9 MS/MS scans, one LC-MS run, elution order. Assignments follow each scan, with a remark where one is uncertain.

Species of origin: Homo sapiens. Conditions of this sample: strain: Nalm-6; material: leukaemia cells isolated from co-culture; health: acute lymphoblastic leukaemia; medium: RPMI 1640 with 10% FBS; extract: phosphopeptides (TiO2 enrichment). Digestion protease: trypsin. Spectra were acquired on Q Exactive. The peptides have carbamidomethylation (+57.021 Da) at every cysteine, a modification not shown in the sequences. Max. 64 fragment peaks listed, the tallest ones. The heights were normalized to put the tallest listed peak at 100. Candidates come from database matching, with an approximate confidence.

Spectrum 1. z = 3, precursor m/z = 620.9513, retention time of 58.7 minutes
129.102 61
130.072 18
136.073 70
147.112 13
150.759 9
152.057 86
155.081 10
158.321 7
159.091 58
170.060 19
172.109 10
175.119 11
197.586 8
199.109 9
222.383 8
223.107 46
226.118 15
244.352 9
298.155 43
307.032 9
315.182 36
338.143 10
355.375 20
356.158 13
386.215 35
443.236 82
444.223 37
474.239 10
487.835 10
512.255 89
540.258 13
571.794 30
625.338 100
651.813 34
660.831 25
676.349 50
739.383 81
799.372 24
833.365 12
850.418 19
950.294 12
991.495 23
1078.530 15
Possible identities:
1. WKEPGSGGPQNLS[+79.9663]GPGGR (confidence 99%)
Modified residues: phosphorylation on S13 | Bond coverage: 6 of 17 | Protein match: Nonsense-mediated mRNA decay factor SMG9 (SMG9, Q9H0W8)
Interpreted peaks: 175.119 y(1); 386.215 y(4); 443.236 y(5); 315.182 b(2); 444.223 b(3); 799.372 b(8); 512.255 y(6)-H3PO4; 625.338 y(7)-H3PO4; 739.383 y(8)-H3PO4; 1078.530 y(12)-H3PO4; 298.155 b(2)-NH3; 155.081 PG internal; 226.118 PQ internal; 356.158 PGSGG internal; 159.091 W immonium

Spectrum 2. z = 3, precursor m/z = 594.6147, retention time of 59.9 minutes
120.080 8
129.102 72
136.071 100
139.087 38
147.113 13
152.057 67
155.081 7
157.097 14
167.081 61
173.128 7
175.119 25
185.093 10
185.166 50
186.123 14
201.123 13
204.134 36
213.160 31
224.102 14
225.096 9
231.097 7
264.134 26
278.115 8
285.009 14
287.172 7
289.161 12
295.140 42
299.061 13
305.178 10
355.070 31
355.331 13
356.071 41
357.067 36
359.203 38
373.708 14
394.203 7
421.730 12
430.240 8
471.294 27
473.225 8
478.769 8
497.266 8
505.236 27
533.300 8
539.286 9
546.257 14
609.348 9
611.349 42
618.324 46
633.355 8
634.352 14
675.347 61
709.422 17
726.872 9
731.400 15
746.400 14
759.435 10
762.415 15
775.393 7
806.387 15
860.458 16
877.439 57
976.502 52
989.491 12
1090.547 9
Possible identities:
1. S[+79.9663]PQVKPASTMGM[+15.9949]GPLGK (confidence 90%)
2. SPQVKPAS[+79.9663]TMGM[+15.9949]GPLGK (confidence 5%)
The peaks do not settle the modification site.
Modified residues: phosphorylation on S1 and oxidation on M12 | Bond coverage: 6 of 16 | Protein match: Treacle protein (TCOF1, Q13428)
Interpreted peaks for the first candidate: 147.113 y(1); 204.134 y(2); 471.294 y(5); 618.324 y(6); 675.347 y(7); 806.387 y(8); 129.102 y(1)-H2O; 186.123 y(2)-H2O; 611.349 y(7)-CH4SO; 167.081 b(2)-H3PO4; 295.140 b(3)-H3PO4; 394.203 b(4)-H3PO4

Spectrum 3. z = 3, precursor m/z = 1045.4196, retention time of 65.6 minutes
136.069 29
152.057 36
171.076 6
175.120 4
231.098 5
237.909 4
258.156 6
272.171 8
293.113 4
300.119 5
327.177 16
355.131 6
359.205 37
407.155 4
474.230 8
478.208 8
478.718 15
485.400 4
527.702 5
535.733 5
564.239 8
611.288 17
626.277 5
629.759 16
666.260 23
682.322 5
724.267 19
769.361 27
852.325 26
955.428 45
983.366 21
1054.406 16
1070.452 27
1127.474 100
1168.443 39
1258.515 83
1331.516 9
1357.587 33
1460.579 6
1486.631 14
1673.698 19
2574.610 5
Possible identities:
1. RTS[+79.9663]PSDGAMANYESTEVMGDGESAHDSPR (confidence 95%)
Modified residues: phosphorylation on S3 | Bond coverage: 21 of 28
Interpreted peaks: 175.120 y(1); 272.171 y(2); 359.205 y(3); 474.230 y(4); 611.288 y(5); 682.322 y(6); 769.361 y(7); 955.428 y(9); 478.208 y(9)++; 1070.452 y(10); 535.733 y(10)++; 1127.474 y(11); 564.239 y(11)++; 1258.515 y(12); 629.759 y(12)++; 1357.587 y(13); 1486.631 y(14); 258.156 b(2); 724.267 b(6); 852.325 b(8); 983.366 b(9); 1054.406 b(10); 527.702 b(10)++; 1168.443 b(11); 1331.516 b(12); 666.260 b(12)++; 1460.579 b(13); 327.177 b(3)-H3PO4; 478.718 b(10)-H3PO4++; 231.098 TE internal; 293.113 YE internal; 300.119 PSD internal; 407.155 NYE internal

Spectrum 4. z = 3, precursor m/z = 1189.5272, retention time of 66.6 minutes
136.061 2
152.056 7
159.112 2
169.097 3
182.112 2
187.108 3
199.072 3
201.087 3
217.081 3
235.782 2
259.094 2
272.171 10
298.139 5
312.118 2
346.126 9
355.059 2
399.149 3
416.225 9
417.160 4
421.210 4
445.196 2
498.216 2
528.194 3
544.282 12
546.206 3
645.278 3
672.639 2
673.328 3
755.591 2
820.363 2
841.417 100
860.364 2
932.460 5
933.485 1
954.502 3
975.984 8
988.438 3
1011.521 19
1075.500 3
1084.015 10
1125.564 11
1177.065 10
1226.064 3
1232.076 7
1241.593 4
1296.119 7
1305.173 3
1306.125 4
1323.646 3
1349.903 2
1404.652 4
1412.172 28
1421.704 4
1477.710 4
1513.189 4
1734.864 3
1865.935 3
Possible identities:
1. VSEEAESQQQWDTSKGEQVS[+79.9663]QNGLPAEQGSPR (confidence 90%)
2. VSEEAESQQQWDTS[+79.9663]KGEQVSQNGLPAEQGSPR (confidence 5%)
The peaks do not settle the modification site.
Modified residues: phosphorylation on S20 | Bond coverage: 14 of 31 | Protein match: Spectrin beta chain, non-erythrocytic 1 (SPTBN1, Q01082)
Interpreted peaks for the first candidate: 272.171 y(2); 416.225 y(4); 544.282 y(5); 673.328 y(6); 841.417 y(8); 421.210 y(8)++; 954.502 y(9); 1011.521 y(10); 1125.564 y(11); 1075.500 y(20)++; 1226.064 y(22)++; 187.108 b(2); 445.196 b(4); 645.278 b(6); 860.364 b(8); 1421.704 y(14)-H3PO4; 932.460 y(18)-H3PO4++; 975.984 y(19)-H3PO4++; 1084.015 y(21)-H3PO4++; 1177.065 y(22)-H3PO4++; 169.097 b(2)-H2O; 298.139 b(3)-H2O; 498.216 b(5)-H2O; 159.112 a(2); 199.072 SE-H2O internal; 201.087 EA internal; 217.081 SE internal; 259.094 EE internal; 346.126 SEE internal; 417.160 SEEA internal

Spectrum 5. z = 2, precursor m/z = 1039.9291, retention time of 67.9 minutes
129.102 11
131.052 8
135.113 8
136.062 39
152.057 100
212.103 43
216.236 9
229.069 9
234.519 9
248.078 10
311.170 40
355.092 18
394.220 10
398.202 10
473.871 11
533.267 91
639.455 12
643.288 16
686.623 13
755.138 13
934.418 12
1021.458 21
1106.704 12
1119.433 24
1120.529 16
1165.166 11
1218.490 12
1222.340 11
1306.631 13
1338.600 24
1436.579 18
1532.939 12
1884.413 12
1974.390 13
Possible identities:
1. SMNPNVSMVSSASSS[+79.9663]PSSSR (confidence 55%)
2. SMNPNVSMVSSAS[+79.9663]SSPSSSR (confidence 15%)
3. SMNPNVSMVSSASS[+79.9663]SPSSSR (confidence 10%)
4. SMNPNVSMVSS[+79.9663]ASSSPSSSR (confidence 5%)
The peaks do not settle the modification site.
Protein match: DNA-binding protein SATB2 (SATB2, Q9UPW6)
Interpreted peaks for the first candidate: 533.267 y(5); 1119.433 y(11); 1218.490 y(12); 1436.579 y(14); 643.288 b(6); 934.418 y(10)-H3PO4; 1021.458 y(11)-H3PO4; 1120.529 y(12)-H3PO4; 1338.600 y(14)-H3PO4; 311.170 PNV internal; 398.202 PNVS internal

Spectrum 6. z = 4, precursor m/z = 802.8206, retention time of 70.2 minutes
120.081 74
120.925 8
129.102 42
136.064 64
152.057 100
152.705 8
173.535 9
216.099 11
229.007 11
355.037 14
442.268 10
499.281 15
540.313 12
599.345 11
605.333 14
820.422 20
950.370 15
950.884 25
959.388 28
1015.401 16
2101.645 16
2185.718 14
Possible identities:
1. KVVDYSQFQES[+79.9663]DDADEDY[+79.9663]GRDSGPPTK (confidence 20%)
2. KVVDYSQFQES[+79.9663]DDADEDYGRDS[+79.9663]GPPTK (confidence 15%)
3. KVVDYSQFQESDDADEDY[+79.9663]GRDS[+79.9663]GPPTK (confidence 10%)
The peaks do not settle the modification site.
Interpreted peaks for the first candidate: 499.281 y(5); 442.268 b(4); 605.333 b(5); 820.422 b(7); 129.102 y(1)-H2O; 120.081 F immonium

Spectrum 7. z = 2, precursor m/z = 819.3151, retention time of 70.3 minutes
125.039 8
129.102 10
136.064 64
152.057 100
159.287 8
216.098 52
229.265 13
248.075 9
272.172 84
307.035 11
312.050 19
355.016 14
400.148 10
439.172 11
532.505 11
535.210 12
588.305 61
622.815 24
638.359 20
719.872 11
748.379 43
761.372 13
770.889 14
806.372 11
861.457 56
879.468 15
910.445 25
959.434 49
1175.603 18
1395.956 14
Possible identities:
1. SQDS[+79.9663]YPGSPSLS[+79.9663]PR (confidence 65%)
2. SQDSYPGS[+79.9663]PSLS[+79.9663]PR (confidence 20%)
The peaks do not settle the modification site.
Protein match: Ran-binding protein 10 (RANBP10, Q6VN20)
Interpreted peaks for the first candidate: 272.172 y(2); 439.172 y(3); 216.098 b(2); 638.359 y(6)-H3PO4; 879.468 y(9)-H3PO4; 959.434 y(9)-H2O; 400.148 b(4)-H3PO4

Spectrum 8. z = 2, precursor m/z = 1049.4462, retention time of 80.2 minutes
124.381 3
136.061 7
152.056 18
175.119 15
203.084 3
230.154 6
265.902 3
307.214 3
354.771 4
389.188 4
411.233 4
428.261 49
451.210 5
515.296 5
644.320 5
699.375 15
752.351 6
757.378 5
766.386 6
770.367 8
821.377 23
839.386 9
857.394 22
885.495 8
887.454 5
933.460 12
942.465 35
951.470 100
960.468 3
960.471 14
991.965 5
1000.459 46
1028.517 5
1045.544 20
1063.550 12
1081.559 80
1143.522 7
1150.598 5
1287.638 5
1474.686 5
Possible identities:
1. AMVS[+79.9663]PFHS[+79.9663]PPSTPSSPGVR (confidence 99%)
Modified residues: phosphorylation on S4 and phosphorylation on S8 | Bond coverage: 7 of 18 | Protein match: CapZ-interacting protein (RCSD1, Q6JBY9)
Interpreted peaks: 175.119 y(1); 428.261 y(4); 515.296 y(5); 699.375 y(7); 887.454 y(9); 1081.559 y(11); 203.084 b(2); 411.233 y(4)-NH3; 1063.550 y(11)-H2O; 1287.638 y(13)-H3PO4; 644.320 y(13)-H3PO4++; 766.386 y(15)-H3PO4++; 752.351 b(7)-H3PO4; 1000.459 prec-H3PO4++

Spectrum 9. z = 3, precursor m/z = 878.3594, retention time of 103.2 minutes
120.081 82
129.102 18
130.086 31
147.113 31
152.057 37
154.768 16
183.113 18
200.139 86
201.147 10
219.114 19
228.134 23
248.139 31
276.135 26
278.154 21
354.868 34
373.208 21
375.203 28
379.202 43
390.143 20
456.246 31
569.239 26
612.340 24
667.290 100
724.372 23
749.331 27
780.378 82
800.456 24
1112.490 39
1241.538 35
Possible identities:
1. QFS[+79.9663]PSGYLSDTEESNMICQTMK (confidence 55%)
2. QFSPS[+79.9663]GYLSDTEESNMICQTMK (confidence 20%)
3. QFSPSGYLS[+79.9663]DTEESNMICQTMK (confidence 10%)
The peaks do not settle the modification site.
Protein match: Centrosomal protein of 152 kDa (CEP152, O94986)
Interpreted peaks for the first candidate: 147.113 y(1); 278.154 y(2); 379.202 y(3); 667.290 y(5); 780.378 y(6); 1112.490 y(9); 1241.538 y(10); 276.135 b(2); 129.102 y(1)-H2O; 130.086 y(1)-NH3; 749.331 b(7)-H3PO4; 248.139 a(2); 390.143 CQT internal; 120.081 F immonium